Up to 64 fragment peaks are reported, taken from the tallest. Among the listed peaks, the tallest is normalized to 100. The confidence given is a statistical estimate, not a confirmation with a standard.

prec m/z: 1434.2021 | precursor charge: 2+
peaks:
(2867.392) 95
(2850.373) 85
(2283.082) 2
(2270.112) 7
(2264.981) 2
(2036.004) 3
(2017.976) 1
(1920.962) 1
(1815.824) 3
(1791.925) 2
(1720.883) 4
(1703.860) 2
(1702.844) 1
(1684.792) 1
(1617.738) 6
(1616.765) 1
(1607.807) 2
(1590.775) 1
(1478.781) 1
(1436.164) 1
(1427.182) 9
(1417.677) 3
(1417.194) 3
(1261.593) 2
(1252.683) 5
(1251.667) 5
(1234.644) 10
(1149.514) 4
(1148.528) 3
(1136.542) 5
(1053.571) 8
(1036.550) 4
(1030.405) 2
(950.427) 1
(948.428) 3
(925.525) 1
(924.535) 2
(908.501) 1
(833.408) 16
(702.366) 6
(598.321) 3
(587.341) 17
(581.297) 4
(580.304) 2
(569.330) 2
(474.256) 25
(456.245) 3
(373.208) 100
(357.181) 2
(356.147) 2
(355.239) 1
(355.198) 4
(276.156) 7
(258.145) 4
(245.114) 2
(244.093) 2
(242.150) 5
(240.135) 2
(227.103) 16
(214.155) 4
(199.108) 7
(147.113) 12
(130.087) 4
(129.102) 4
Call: QLLQDLGREPTPEEIAEDMDLTPEK, probability 0.99
Molecular formula: C122H199N31O46S; Theoretical neutral mass: 2866.3906 Da; Error: -0.3 ppm; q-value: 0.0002; Protein's organism: Bacillus subtilis; Precursor neutral mass: 2866.390 Da; Order not fixed by the main ion series: Q1-L2, Q4-D5, L6-R8, P10-T11, P12-E14, A16-E17
Peaks accounted for: {"147.113": "y1", "276.156": "y2", "373.208": "y3", "474.256": "y4", "587.341": "y5", "702.366": "y6", "833.408": "y7", "948.428": "y8", "1148.528": "y10", "1261.593": "y11", "2270.112": "y20", "242.150": "b2", "355.239": "b3", "598.321": "b5", "924.535": "b8", "1053.571": "b9", "1251.667": "b11", "129.102": "y1-H2O", "130.087": "y1-NH3", "258.145": "y2-H2O", "355.198": "y3-H2O", "456.245": "y4-H2O", "569.330": "y5-H2O", "580.304": "b5-H2O", "581.297": "b5-NH3", "1036.550": "b9-NH3", "1234.644": "b11-NH3", "2017.976": "b18-NH3", "214.155": "a2", "2867.392": "precursor", "199.108": "internal PT", "227.103": "internal EP", "244.093": "internal QD", "356.147": "internal PEE"}

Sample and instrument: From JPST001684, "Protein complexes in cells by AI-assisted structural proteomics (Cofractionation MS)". Species of origin: Bacillus subtilis subsp. subtilis str. 168. Recorded for this sample: strain: 168. The proteins had been digested by trypsin. Which instrument? Q Exactive.